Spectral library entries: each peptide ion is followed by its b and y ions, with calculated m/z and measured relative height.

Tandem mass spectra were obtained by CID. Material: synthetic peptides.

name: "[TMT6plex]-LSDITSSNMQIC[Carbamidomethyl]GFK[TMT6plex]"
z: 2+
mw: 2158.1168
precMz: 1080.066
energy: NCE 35
mz_values: [343.254, 376.276, 430.286, 523.344, 545.313, 580.366, 657.331, 658.397, 740.396, 759.445, 846.477, 853.480, 908.942, 933.509, 981.539, 1047.552, 1112.579, 1178.592, 1226.622, 1306.651, 1313.654, 1400.686, 1419.735, 1501.734, 1579.766, 1614.818, 1636.787, 1729.845, 1783.856, 1816.877]
intensity_values: [4, 7, 2, 3, 34, 6, 2, 9, 20, 7, 4, 13, 3, 4, 8, 100, 6, 6, 5, 10, 7, 10, 8, 12, 3, 13, 2, 1, 6, 6]
ion: ["b_1", "y_1", "b_2", "y_2", "b_3", "y_3", "y_9(2+)", "b_4", "y_4", "b_5", "b_6", "y_5", "y_14(2+)", "b_7", "y_6", "b_8", "y_7", "b_9", "y_8", "b_10", "y_9", "y_10", "b_11", "y_11", "b_12", "y_12", "b_13", "y_13", "b_14", "y_14"]

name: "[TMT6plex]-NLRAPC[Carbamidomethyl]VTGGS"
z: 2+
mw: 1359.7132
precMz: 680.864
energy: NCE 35
mz_values: [321.140, 344.213, 391.248, 420.209, 457.297, 471.263, 520.797, 571.321, 580.240, 599.832, 613.398, 628.343, 684.435, 748.329, 781.488, 904.431, 941.519, 1017.515, 1040.587, 1141.635, 1198.656]
intensity_values: [6, 15, 5, 2, 28, 35, 17, 54, 2, 65, 31, 100, 8, 10, 2, 12, 7, 14, 18, 5, 1]
ion: ["y_4", "b_1", "b_5(2+)", "y_5", "b_2", "b_6(2+)", "b_7(2+)", "b_8(2+)", "y_6", "b_9(2+)", "b_3", "b_10(2+)", "b_4", "y_8", "b_5", "y_9", "b_6", "y_10", "b_7", "b_8", "b_9"]

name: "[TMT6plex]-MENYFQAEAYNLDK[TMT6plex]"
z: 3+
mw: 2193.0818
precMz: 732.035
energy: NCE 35
mz_values: [376.276, 441.250, 476.769, 490.253, 491.303, 604.387, 640.838, 714.372, 718.430, 767.360, 795.904, 881.493, 914.428, 917.446, 952.530, 1042.487, 1113.524, 1242.566, 1313.603]
intensity_values: [32, 5, 2, 5, 100, 34, 2, 9, 34, 16, 14, 23, 14, 2, 7, 27, 5, 9, 7]
ion: ["y_1", "y_5(2+)", "y_6(2+)", "b_2", "y_2", "y_3", "y_9(2+)", "y_10(2+)", "y_4", "b_4", "y_11(2+)", "y_5", "b_5", "y_13(2+)", "y_6", "b_6", "b_7", "b_8", "b_9"]

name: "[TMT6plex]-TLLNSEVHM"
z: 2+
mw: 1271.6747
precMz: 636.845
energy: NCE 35
mz_values: [287.117, 301.634, 331.218, 358.655, 386.186, 444.302, 471.739, 515.228, 557.386, 562.319, 602.260, 671.429, 716.303, 758.461, 829.387, 887.504, 942.471, 986.572]
intensity_values: [27, 2, 2, 2, 10, 4, 4, 3, 5, 95, 2, 5, 2, 4, 2, 43, 2, 100]
ion: ["y_2", "y_5(2+)", "b_1", "y_6(2+)", "y_3", "b_2", "y_8(2+)", "y_4", "b_3", "b_8(2+)", "y_5", "b_4", "y_6", "b_5", "y_7", "b_6", "y_8", "b_7"]

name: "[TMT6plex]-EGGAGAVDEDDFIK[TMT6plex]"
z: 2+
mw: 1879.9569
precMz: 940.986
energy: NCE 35
mz_values: [359.213, 376.276, 416.234, 473.256, 489.360, 544.293, 601.314, 636.428, 672.351, 733.372, 751.455, 771.420, 866.482, 886.447, 995.525, 1015.489, 1110.552, 1130.516, 1209.620, 1245.543, 1280.657, 1337.679, 1392.612, 1408.716, 1465.737, 1505.696, 1522.759]
intensity_values: [12, 34, 5, 11, 9, 13, 11, 100, 25, 2, 57, 20, 13, 89, 59, 12, 25, 60, 15, 91, 5, 19, 15, 5, 6, 29, 22]
ion: ["b_1", "y_1", "b_2", "b_3", "y_2", "b_4", "b_5", "y_3", "b_6", "y_12(2+)", "y_4", "b_7", "y_5", "b_8", "y_6", "b_9", "y_7", "b_10", "y_8", "b_11", "y_9", "y_10", "b_12", "y_11", "y_12", "b_13", "y_13"]

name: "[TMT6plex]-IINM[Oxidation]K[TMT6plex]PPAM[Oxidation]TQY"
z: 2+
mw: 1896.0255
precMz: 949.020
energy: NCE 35
mz_values: [343.254, 411.187, 456.338, 558.223, 570.381, 586.367, 590.815, 629.260, 670.412, 717.417, 721.354, 726.313, 743.930, 777.897, 794.454, 823.365, 858.483, 1074.675, 1171.727, 1180.623, 1327.659, 1339.817, 1441.702, 1486.853, 1554.786, 1587.900]
intensity_values: [12, 2, 12, 1, 13, 2, 5, 2, 32, 37, 2, 4, 25, 4, 34, 100, 61, 81, 4, 12, 4, 5, 9, 3, 11, 2]
ion: ["b_1", "y_3", "b_2", "y_4", "b_3", "b_6(2+)", "y_8(2+)", "y_5", "b_8(2+)", "b_4", "y_10(2+)", "y_6", "b_9(2+)", "y_11(2+)", "b_10(2+)", "y_7", "b_11(2+)", "b_5", "b_6", "y_8", "y_9", "b_8", "y_10", "b_9", "y_11", "b_10"]

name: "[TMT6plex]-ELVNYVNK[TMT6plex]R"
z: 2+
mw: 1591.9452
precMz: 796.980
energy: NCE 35
mz_values: [359.213, 472.297, 511.801, 532.377, 561.335, 571.365, 617.877, 646.420, 685.408, 709.924, 745.488, 848.472, 908.552, 947.540, 1022.594, 1061.583, 1121.663, 1234.747, 1418.841]
intensity_values: [74, 82, 12, 12, 6, 59, 100, 24, 47, 76, 26, 38, 35, 29, 85, 18, 56, 50, 38]
ion: ["b_1", "b_2", "y_6(2+)", "y_2", "y_7(2+)", "b_3", "y_8(2+)", "y_3", "b_4", "b_8(2+)", "y_4", "b_5", "y_5", "b_6", "y_6", "b_7", "y_7", "y_8", "b_8"]

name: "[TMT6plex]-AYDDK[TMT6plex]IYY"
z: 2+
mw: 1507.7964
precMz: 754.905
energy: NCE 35
mz_values: [301.207, 345.145, 464.271, 465.760, 526.295, 579.298, 582.837, 664.369, 694.325, 815.486, 930.513, 1045.540, 1051.582, 1164.667, 1208.604]
intensity_values: [12, 1, 9, 1, 42, 79, 78, 100, 99, 82, 64, 12, 2, 2, 18]
ion: ["b_1", "y_2", "b_2", "y_5(2+)", "b_5(2+)", "b_3", "b_6(2+)", "b_7(2+)", "b_4", "y_4", "y_5", "y_6", "b_5", "b_6", "y_7"]

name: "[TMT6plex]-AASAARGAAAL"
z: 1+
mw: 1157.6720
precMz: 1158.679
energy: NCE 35
mz_values: [372.244, 459.276, 530.314, 558.336, 601.351, 629.373, 700.410, 757.452, 787.442, 814.473, 858.479, 885.510, 956.547, 1027.585]
intensity_values: [19, 36, 61, 9, 63, 13, 15, 100, 12, 13, 13, 16, 27, 97]
ion: ["b_2", "b_3", "b_4", "y_6", "b_5", "y_7", "y_8", "b_6", "y_9", "b_7", "y_10", "b_8", "b_9", "b_10"]

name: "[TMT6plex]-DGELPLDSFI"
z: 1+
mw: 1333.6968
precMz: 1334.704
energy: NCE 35
mz_values: [402.219, 531.261, 644.345, 691.366, 741.398, 804.450, 854.482, 969.509, 990.514, 1056.541, 1203.609]
intensity_values: [2, 32, 40, 5, 4, 2, 10, 100, 1, 15, 16]
ion: ["b_2", "b_3", "b_4", "y_6", "b_5", "y_7", "b_6", "b_7", "y_9", "b_8", "b_9"]